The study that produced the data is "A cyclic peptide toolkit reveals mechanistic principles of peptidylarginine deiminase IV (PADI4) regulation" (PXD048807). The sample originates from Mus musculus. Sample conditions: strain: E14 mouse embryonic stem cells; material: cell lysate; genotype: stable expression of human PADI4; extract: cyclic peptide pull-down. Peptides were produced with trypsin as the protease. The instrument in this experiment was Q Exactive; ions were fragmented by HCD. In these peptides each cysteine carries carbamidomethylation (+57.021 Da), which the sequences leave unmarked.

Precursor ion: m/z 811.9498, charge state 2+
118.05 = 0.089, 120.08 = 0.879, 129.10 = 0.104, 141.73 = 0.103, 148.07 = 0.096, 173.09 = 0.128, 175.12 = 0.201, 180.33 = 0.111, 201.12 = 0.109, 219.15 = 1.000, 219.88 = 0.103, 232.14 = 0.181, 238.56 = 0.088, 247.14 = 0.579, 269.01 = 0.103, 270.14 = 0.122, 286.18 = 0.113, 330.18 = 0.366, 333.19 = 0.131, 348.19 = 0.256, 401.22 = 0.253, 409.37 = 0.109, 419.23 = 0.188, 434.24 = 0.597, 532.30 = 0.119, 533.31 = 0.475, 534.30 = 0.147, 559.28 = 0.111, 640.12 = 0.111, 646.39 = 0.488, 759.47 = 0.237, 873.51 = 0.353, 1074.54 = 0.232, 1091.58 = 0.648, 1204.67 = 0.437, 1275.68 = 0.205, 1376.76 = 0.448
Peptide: FVTAIW[Dioxidation]NLLVTTGR
P(correct): 90%
Modifications: dioxidation on W6
Formula: C75H119N19O21
Error: +1.4 ppm
Share of listed intensity explained: 85%
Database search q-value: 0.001
Measured neutral mass: 1621.885 Da
Annotation: 219.15 is a2 | 120.08 is imm F | 1091.58 is y9 | 434.24 is y4 | 247.14 is b2 | 646.39 is y6 | 533.31 is y5 | 1376.76 is y12 | 1204.67 is y10 | 330.18 is b3-H2O | 873.51 is y8 | 348.19 is b3 | 401.22 is b4-H2O | 759.47 is y7 | 1074.54 is y9-NH3 | 1275.68 is y11 | 175.12 is y1 | 419.23 is b4 | 232.14 is y2 | 333.19 is y3 | 173.09 is int. TA | 286.18 is int. TAI | 201.12 is int. VT